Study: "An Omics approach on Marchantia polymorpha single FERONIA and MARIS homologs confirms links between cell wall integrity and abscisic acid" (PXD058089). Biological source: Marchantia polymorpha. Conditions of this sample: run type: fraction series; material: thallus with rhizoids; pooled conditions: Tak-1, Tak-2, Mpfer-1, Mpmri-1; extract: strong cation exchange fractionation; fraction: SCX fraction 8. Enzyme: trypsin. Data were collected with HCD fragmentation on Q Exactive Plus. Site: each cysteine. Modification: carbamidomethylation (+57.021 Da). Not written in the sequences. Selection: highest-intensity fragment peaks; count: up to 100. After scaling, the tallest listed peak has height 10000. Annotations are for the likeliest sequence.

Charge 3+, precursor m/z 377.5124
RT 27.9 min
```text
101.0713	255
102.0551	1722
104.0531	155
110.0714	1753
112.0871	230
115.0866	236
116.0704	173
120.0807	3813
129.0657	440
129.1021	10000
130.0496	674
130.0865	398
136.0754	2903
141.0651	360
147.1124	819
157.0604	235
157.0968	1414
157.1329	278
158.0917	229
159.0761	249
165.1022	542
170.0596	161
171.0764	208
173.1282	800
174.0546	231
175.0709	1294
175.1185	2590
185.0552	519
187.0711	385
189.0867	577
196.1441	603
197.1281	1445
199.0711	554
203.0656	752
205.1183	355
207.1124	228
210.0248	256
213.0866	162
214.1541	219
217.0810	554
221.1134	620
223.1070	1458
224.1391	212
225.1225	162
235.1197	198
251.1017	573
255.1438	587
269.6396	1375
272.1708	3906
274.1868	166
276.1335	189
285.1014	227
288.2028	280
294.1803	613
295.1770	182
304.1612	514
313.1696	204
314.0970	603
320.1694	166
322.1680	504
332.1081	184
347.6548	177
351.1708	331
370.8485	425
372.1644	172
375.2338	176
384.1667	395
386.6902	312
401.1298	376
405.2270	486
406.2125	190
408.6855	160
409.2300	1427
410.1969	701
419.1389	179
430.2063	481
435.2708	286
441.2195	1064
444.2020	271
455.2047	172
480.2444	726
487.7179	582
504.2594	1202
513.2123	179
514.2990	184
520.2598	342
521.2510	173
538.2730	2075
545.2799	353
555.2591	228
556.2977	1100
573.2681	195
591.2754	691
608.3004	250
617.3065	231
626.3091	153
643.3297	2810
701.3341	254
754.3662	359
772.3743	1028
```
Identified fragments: y1 = 175.1185, y2 = 272.1708, y3 = 409.2300, y3 2+ = 205.1183, y4 = 556.2977, y5 = 643.3297, y5 2+ = 322.1680, y6 = 772.3743, y6 2+ = 386.6902, y7 2+ = 430.2063, y8 2+ = 487.7179, b2 = 157.0968, y1-NH3 = 158.0917, y2-NH3 = 255.1438, y5-NH3 = 626.3091, y6-H2O = 754.3662, a2 = 129.1021, int(DS-CO) = 175.0709, int(DS-H2O) = 185.0552, int(SE-CO) = 189.0867, int(SE-H2O) = 199.0711, int(DS) = 203.0656, int(SE) = 217.0810, int(HP) = 235.1197, int(DSE-H2O) = 314.0970, int(DSE) = 332.1081, int(SFH) = 372.1644, int(DSES) = 419.1389, imm. E = 102.0551, imm. H = 110.0714, imm. R-NH3 = 112.0871, imm. F = 120.0807
Best match: GVDSESFHPR - confident
Theoretical neutral mass: 1129.5152 Da | Error: +0.1 ppm | Cleavages seen: 8 of 9 | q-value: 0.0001 | Protein's organism: Marchantia polymorpha